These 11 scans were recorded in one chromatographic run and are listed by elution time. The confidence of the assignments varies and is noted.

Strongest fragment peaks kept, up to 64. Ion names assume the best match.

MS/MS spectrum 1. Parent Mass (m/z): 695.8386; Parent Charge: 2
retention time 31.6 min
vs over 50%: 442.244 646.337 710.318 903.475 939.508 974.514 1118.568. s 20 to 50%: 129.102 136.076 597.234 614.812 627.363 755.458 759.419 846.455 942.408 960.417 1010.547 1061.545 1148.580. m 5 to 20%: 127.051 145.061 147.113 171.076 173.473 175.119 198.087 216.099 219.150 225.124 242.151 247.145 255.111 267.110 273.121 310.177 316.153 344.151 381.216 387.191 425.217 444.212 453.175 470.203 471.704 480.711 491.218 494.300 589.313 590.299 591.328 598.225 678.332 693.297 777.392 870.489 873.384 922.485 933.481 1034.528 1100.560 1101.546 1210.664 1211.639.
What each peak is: {"175.119": "y_1", "442.244": "y_4", "589.313": "y_5", "646.337": "y_6", "759.419": "y_7", "846.455": "y_8", "903.475": "y_9", "974.514": "y_10", "1061.545": "y_11", "1118.568": "y_12", "145.061": "b_2", "273.121": "b_3", "425.217": "y_4-NH3", "1100.560": "y_12-H2O", "1101.546": "y_12-NH3", "614.812": "y_13-H2O 2+", "127.051": "b_2-H2O", "255.111": "b_3-H2O", "470.203": "b_6-H2O", "171.076": "internal-P(+15.99)G", "198.087": "internal-SQ-H2O", "216.099": "internal-SQ"}
Peptide candidates:
  GSQGSAGSIGFP(+15.99)GPR, 70%
  something else, 30%
Precursor neutral mass: 1389.663 Da

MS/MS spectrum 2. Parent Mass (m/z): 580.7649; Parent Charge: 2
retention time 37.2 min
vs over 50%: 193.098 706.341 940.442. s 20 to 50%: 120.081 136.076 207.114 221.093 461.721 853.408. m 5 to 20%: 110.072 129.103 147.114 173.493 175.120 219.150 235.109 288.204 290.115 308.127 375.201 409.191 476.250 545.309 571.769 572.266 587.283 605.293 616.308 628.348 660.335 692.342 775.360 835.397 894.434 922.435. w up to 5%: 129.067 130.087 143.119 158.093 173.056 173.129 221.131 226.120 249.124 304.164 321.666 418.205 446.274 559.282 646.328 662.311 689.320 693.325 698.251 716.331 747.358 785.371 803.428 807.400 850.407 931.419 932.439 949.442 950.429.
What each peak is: {"175.120": "y_1", "304.164": "y_2", "375.201": "y_3", "476.250": "y_4", "605.293": "y_5", "706.341": "y_6", "853.408": "y_7", "940.442": "y_8", "221.093": "b_2", "308.127": "b_3", "158.093": "y_1-NH3", "587.283": "y_5-H2O", "689.320": "y_6-NH3", "835.397": "y_7-H2O", "418.205": "y_7-H2O 2+", "922.435": "y_8-H2O", "461.721": "y_8-H2O 2+", "290.115": "b_3-H2O", "193.098": "a_2", "207.114": "internal-SF-CO", "221.131": "internal-FT-CO", "235.109": "internal-SF", "249.124": "internal-FT", "120.081": "imm(F)", "136.076": "imm(Y)"}
Peptide candidates:
  GYSFTT(+27.99)TAER, 85%
  something else, 15%
Molecular formula: C50H73N13O19; Precursor neutral mass: 1159.515 Da

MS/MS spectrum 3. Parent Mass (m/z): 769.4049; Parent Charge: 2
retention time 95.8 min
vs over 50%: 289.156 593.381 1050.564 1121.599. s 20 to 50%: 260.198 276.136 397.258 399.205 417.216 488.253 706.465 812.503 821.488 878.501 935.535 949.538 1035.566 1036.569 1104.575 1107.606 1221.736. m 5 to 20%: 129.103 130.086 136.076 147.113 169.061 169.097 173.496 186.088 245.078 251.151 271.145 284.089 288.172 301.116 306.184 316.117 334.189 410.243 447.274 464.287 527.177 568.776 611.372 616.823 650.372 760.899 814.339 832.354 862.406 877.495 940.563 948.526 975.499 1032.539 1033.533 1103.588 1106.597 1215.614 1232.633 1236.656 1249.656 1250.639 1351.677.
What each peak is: {"147.113": "y_1", "260.198": "y_2", "397.258": "y_3", "593.381": "y_5", "706.465": "y_6", "821.488": "y_7", "935.535": "y_8", "1050.564": "y_9", "1121.599": "y_10", "1249.656": "y_11", "289.156": "b_2", "417.216": "b_3", "488.253": "b_4", "832.354": "b_7", "129.103": "y_1-H2O", "130.086": "y_1-NH3", "1033.533": "y_9-NH3", "1103.588": "y_10-H2O", "1104.575": "y_10-NH3", "1232.633": "y_11-NH3", "616.823": "y_11-NH3 2+", "271.145": "b_2-H2O", "399.205": "b_3-H2O", "814.339": "b_7-H2O", "760.899": "precursor-NH3 2+", "251.151": "internal-HL", "276.136": "internal-FQ", "301.116": "internal-ADN", "334.189": "internal-PVH", "447.274": "internal-LPVH"}
Peptide candidates:
  (+27.99)-IFQADNDLPVHLK, 85%
  something else, 15%
Molecular formula: C70H108N18O21; Precursor neutral mass: 1536.795 Da

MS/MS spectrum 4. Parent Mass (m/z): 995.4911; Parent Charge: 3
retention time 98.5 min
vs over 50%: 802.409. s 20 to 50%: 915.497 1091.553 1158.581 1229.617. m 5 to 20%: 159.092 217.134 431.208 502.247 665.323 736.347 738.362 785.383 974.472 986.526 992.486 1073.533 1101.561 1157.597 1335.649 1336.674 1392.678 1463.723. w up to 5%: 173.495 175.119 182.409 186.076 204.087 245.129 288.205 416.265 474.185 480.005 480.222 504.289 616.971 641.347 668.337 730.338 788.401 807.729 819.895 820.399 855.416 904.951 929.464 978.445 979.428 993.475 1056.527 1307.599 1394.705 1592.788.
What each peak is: {"175.119": "y_1", "288.205": "y_2", "416.265": "y_3", "802.409": "y_7", "915.497": "y_8", "986.526": "y_9", "1101.561": "y_10", "1158.581": "y_11", "1229.617": "y_12", "1392.678": "y_13", "1463.723": "y_14", "504.289": "b_5", "992.486": "b_10", "1091.553": "b_11", "668.337": "b_13 2+", "1592.788": "b_15", "785.383": "y_7-NH3", "974.472": "b_10-H2O", "1073.533": "b_11-H2O", "904.951": "b_17-H2O 2+", "217.134": "internal-PF-CO", "245.129": "internal-PF", "431.208": "internal-PFW", "502.247": "internal-PFWA", "736.347": "internal-PFWAYA", "159.092": "imm(W)"}
Peptide candidates:
  GPHLVQSDGTVPFWAYAGN(+0.98)AIPSSDQIR, 99%
Molecular formula: C134H198N36O42; Protein's organism: Sus scrofa; Precursor neutral mass: 2983.451 Da

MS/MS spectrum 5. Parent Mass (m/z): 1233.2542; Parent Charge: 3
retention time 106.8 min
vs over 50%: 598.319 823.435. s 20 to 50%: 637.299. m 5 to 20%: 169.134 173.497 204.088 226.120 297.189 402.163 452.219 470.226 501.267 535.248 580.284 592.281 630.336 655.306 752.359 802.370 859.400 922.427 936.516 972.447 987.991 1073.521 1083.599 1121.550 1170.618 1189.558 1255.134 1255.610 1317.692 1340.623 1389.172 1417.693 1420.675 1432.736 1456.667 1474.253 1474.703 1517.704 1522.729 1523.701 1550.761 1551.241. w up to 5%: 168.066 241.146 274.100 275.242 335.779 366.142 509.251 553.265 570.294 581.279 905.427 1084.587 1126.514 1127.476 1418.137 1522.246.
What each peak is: {"501.267": "y_4", "598.319": "y_5", "823.435": "y_7", "936.516": "y_8", "1083.599": "y_9", "1170.618": "y_10", "1317.692": "y_11", "1432.736": "y_12", "987.991": "y_18 2+", "1121.550": "y_21 2+", "1522.246": "y_30 2+", "1550.761": "y_31 2+", "274.100": "b_3", "402.163": "b_5", "655.306": "b_8", "752.359": "b_9", "922.427": "b_11", "1189.558": "b_14", "1456.667": "b_17", "580.284": "b_7-H2O", "637.299": "b_8-H2O", "226.120": "internal-PQ", "452.219": "internal-PPQE"}
Peptide candidates:
  TGDAGPVGPP(+15.99)GPP(+15.99)GP(+15.99)PGP(+15.99)PGPPSGGFDFSFLPQPPQEK, 10%
  TGDAGPVGPP(+15.99)GP(+15.99)PGPP(+15.99)GP(+15.99)PGPPSGGFDFSFLPQPPQEK, 10%
  TGDAGPVGPP(+15.99)GP(+15.99)PGP(+15.99)PGPP(+15.99)GPPSGGFDFSFLPQPPQEK, 10%
  something else, 70%
Precursor neutral mass: 3696.741 Da

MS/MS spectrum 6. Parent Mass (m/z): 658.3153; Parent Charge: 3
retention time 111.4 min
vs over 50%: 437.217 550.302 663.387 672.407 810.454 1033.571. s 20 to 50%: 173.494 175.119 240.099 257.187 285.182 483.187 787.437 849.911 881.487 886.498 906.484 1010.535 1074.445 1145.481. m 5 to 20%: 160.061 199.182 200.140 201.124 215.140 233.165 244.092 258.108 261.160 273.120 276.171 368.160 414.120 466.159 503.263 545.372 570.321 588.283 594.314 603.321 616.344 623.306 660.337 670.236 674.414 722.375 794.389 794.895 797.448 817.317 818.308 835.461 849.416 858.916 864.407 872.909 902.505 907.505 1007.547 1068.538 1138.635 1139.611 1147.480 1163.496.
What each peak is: -
Peptide candidates: no confident match
Precursor neutral mass: 1971.924 Da

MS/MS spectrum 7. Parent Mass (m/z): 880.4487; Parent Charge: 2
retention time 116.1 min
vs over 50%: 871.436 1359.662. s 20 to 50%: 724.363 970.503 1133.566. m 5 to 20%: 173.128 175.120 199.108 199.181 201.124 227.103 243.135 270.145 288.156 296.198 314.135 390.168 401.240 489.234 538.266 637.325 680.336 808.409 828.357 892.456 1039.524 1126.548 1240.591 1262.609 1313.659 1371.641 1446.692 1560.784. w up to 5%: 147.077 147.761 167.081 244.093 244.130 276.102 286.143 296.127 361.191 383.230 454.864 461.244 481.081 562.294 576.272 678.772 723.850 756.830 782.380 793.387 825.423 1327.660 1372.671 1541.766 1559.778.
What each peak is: {"175.120": "y_1", "538.266": "y_4", "637.325": "y_5", "724.363": "y_6", "871.436": "y_7", "970.503": "y_8", "1133.566": "y_9", "1262.609": "y_10", "1359.662": "y_11", "680.336": "y_11 2+", "1446.692": "y_12", "723.850": "y_12 2+", "1559.778": "y_13", "201.124": "b_2", "401.240": "b_4", "1541.766": "y_13-H2O", "296.198": "b_3-H2O", "383.230": "b_4-H2O", "173.128": "a_2", "199.108": "internal-PE-CO", "227.103": "internal-PE", "270.145": "internal-SLS-H2O", "288.156": "internal-SLS", "296.127": "internal-SPE-H2O", "314.135": "internal-SPE", "390.168": "internal-PEY", "489.234": "internal-PEYV", "1560.784": "y_13 M+1"}
Peptide candidates:
  ISLSPEYVFSVS(+27.99)TFR, 65%
  ISLSPEYVFSVST(+27.99)FR, 25%
Precursor neutral mass: 1758.883 Da

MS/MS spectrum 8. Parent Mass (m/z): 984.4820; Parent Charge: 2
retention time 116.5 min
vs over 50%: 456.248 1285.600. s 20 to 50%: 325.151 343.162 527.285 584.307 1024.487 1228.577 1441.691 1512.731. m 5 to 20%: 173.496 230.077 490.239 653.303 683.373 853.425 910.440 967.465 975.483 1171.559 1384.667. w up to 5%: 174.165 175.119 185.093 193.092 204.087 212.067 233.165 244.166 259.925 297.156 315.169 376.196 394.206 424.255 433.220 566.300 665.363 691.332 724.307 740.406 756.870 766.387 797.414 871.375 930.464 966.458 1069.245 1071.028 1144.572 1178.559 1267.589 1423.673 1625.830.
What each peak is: {"175.119": "y_1", "376.196": "y_4", "433.220": "y_5", "490.239": "y_6", "653.303": "y_7", "766.387": "y_8", "853.425": "y_9", "910.440": "y_10", "967.465": "y_11", "1024.487": "y_12", "1171.559": "y_13", "1228.577": "y_14", "1285.600": "y_15", "1384.667": "y_16", "1441.691": "y_17", "1512.731": "y_18", "756.870": "y_18 2+", "1625.830": "y_19", "230.077": "b_3", "343.162": "b_4", "456.248": "b_5", "527.285": "b_6", "584.307": "b_7", "683.373": "b_8", "740.406": "b_9", "797.414": "b_10", "1267.589": "y_15-H2O", "1423.673": "y_17-H2O", "212.067": "b_3-H2O", "325.151": "b_4-H2O", "566.300": "b_7-H2O", "665.363": "b_8-H2O", "315.169": "a_4", "975.483": "precursor-H2O 2+"}
Peptide candidates:
  (+27.99)-GGSLLAGVGGFGGGSLYGGGGSR, 85%
  something else, 15%
Molecular formula: C84H130N26O29; Protein's organism: Sus scrofa; Precursor neutral mass: 1966.949 Da

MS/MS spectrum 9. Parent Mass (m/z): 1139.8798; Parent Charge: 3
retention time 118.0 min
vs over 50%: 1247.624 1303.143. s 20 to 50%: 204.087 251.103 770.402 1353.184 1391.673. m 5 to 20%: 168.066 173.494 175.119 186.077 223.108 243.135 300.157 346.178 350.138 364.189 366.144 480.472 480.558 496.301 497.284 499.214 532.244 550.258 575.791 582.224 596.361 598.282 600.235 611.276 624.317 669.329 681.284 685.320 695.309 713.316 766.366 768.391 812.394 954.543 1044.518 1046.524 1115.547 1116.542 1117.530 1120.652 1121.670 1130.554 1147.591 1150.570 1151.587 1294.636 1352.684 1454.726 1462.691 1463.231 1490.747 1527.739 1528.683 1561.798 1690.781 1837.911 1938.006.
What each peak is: {"175.119": "y_1", "496.301": "y_4", "770.402": "y_6", "1150.570": "y_10", "575.791": "y_10 2+", "1247.624": "y_11", "624.317": "y_11 2+", "1391.673": "y_13", "1490.747": "y_14", "1561.798": "y_15", "1837.911": "y_17", "1303.143": "y_25 2+", "1352.684": "y_26 2+", "251.103": "b_2", "364.189": "b_3", "550.258": "b_5", "713.316": "b_6", "812.394": "b_7", "1294.636": "y_25-NH3 2+", "346.178": "b_3-H2O", "532.244": "b_5-H2O", "695.309": "b_6-H2O", "223.108": "a_2", "685.320": "a_6", "243.135": "internal-IE", "300.157": "internal-IEG", "350.138": "internal-EGY", "499.214": "internal-PSQAD", "598.282": "internal-PSQADV", "1353.184": "y_26 2+ M+1"}
Peptide candidates:
  SYIEGYVPSQADVAVFEAVSGPPPADLC(+58.01)HALR at M+1, 70%
  SYIEGYVPSQ(+0.98)ADVAVFEAVSGPPPADLC(+58.01)HALR, 15%
  something else, 15%
Precursor neutral mass: 3416.618 Da (M+1 peak)

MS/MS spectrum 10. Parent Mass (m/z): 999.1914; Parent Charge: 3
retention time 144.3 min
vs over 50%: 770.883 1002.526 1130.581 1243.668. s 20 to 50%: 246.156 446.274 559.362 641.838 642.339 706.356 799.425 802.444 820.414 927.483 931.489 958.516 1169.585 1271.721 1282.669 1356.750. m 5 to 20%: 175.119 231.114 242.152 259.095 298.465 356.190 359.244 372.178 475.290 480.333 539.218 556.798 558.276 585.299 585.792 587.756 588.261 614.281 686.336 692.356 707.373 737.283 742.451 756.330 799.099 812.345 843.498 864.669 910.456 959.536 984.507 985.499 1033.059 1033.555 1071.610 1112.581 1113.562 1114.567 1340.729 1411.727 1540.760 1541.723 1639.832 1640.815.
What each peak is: {"175.119": "y_1", "246.156": "y_2", "359.244": "y_3", "446.274": "y_4", "559.362": "y_5", "802.444": "y_7", "931.489": "y_8", "1002.526": "y_9", "1130.581": "y_10", "1243.668": "y_11", "1356.750": "y_12", "558.276": "b_4", "686.336": "b_5", "799.425": "b_6", "927.483": "b_7", "984.507": "b_8", "1169.585": "b_10", "585.299": "b_10 2+", "1282.669": "b_11", "641.838": "b_11 2+", "1411.727": "b_12", "706.356": "b_12 2+", "1540.760": "b_13", "770.883": "b_13 2+", "1639.832": "b_14", "820.414": "b_14 2+", "1033.059": "b_18 2+", "985.499": "y_9-NH3", "1112.581": "y_10-H2O", "1113.562": "y_10-NH3", "556.798": "y_10-H2O 2+", "910.456": "b_7-NH3", "242.152": "internal-QL", "259.095": "internal-EE", "372.178": "internal-LEE", "642.339": "b_11 2+ M+1", "1033.555": "b_18 2+ M+1", "1114.567": "y_10-NH3 M+1"}
Peptide candidates:
  K(+58.01)LEEQLQGGQIEEVILQAENELSLAR, 70%
  something else, 30%
Precursor neutral mass: 2994.552 Da

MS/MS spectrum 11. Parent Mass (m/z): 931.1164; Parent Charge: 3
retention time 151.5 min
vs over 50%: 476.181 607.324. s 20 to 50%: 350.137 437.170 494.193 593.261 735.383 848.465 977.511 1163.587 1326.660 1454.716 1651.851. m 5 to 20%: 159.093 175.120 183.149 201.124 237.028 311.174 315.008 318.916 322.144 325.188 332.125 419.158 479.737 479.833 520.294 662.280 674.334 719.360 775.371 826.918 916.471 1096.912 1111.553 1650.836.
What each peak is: {"175.120": "y_1", "607.324": "y_5", "735.383": "y_6", "848.465": "y_7", "977.511": "y_8", "1163.587": "y_9", "1326.660": "y_10", "1454.716": "y_11", "1650.836": "y_13", "350.137": "b_3", "437.170": "b_4", "494.193": "b_5", "593.261": "b_6", "332.125": "b_3-H2O", "419.158": "b_4-H2O", "476.181": "b_5-H2O", "662.280": "b_7-H2O", "775.371": "b_8-H2O", "322.144": "a_3", "201.124": "internal-SL", "311.174": "internal-NPV", "325.188": "internal-PVQ", "674.334": "internal-PVQYW", "159.093": "imm(W)", "1651.851": "y_13 M+1"}
Peptide candidates:
  (+27.99)-ASYSGVSLFSNPVQYWEIQPSTFR, 85%
  something else, 15%
Molecular formula: C129H183N31O39; Precursor neutral mass: 2790.327 Da

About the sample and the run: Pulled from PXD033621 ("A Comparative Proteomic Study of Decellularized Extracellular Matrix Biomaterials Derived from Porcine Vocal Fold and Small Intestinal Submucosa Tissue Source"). Origin (species): Sus scrofa. The protease here was trypsin. The experiment used Orbitrap Fusion as its mass spectrometer.